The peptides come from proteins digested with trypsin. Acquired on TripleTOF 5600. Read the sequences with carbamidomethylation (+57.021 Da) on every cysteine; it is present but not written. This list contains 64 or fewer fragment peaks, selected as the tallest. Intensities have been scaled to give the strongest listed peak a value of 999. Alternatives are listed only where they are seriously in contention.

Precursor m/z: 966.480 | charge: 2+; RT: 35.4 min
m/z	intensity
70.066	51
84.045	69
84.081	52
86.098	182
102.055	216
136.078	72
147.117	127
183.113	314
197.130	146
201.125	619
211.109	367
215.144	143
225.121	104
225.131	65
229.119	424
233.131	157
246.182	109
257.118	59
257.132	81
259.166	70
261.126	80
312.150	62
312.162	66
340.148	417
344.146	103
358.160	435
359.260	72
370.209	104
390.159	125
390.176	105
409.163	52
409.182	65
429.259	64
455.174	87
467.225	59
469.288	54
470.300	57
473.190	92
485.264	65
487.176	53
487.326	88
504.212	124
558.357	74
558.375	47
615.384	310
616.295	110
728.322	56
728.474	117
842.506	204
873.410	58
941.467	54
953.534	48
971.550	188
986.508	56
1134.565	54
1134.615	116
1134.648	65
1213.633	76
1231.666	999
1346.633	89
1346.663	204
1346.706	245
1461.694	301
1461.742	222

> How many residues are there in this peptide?
17 residues in total.

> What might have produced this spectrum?
EVELDDPYENLGAQLVK
Confidence in the match: 0.99
Alternative assignments: nothing close

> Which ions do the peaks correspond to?
70.066 -> P immonium | 84.045 -> E-H2O immonium | 84.081 -> K-NH3 immonium | 86.098 -> L/I immonium | 102.055 -> a1 | 136.078 -> Y immonium | 201.125 -> a2 | 211.109 -> b2-H2O | 229.119 -> b2 | 233.131 -> internal PY-CO | 246.182 -> y2 | 261.126 -> internal PY | 340.148 -> b3-H2O | 344.146 -> internal LDD | 358.160 -> b3 | 359.260 -> y3 | 370.209 -> internal LGAQ | 470.300 -> y4-NH3 | 473.190 -> internal ELDD | 487.326 -> y4 | 504.212 -> internal PYEN | 558.357 -> y5 | 615.384 -> y6 | 728.474 -> y7 | 842.506 -> y8 | 953.534 -> y9-H2O | 971.550 -> y9 | 1134.615 -> y10 | 1231.666 -> y11 | 1346.706 -> y12 | 1461.742 -> y13